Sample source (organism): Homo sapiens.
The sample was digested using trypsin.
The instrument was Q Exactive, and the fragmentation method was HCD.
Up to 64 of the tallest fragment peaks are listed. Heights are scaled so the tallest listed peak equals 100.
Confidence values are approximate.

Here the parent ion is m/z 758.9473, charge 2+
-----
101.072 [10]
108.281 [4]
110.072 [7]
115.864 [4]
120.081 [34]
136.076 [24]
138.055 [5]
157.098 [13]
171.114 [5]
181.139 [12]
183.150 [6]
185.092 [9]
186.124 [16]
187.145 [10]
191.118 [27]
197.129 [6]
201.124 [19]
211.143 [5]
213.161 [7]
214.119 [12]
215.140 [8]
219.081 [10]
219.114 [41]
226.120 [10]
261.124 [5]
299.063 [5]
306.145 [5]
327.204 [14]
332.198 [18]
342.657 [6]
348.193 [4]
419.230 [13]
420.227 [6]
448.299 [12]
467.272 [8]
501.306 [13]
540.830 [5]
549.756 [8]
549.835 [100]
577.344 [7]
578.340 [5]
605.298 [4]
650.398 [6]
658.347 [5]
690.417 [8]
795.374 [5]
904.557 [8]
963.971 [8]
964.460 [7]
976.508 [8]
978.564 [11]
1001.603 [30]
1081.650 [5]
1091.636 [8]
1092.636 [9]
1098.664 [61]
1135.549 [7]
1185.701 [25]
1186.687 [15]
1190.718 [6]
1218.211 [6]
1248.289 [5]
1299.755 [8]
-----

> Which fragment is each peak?
y1 +R[Label:13C(6)] 181.139
y4 +GPL 448.299
y5 +E 577.344
y8 +TLL 904.557
y9 +P 1001.603
y9++ 501.306
y10 +P 1098.664
y10++ 549.835
y11 +S 1185.701
b2 +AF 219.114
b3 +L 332.198
b4 +S 419.230
y10-NH3 1081.650
y10-H2O++ 540.830
a2 191.118
int. SP-CO 157.098
int. PL-CO 183.150
int. SP 185.092
int. TL-CO 187.145
int. TL-H2O 197.129
int. LS 201.124
int. PL 211.143
int. TL 215.140
int. FLS 348.193
F immonium 120.081

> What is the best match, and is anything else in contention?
{"AFLSPPTLLEGPLR[Label:13C(6)]": "99%"}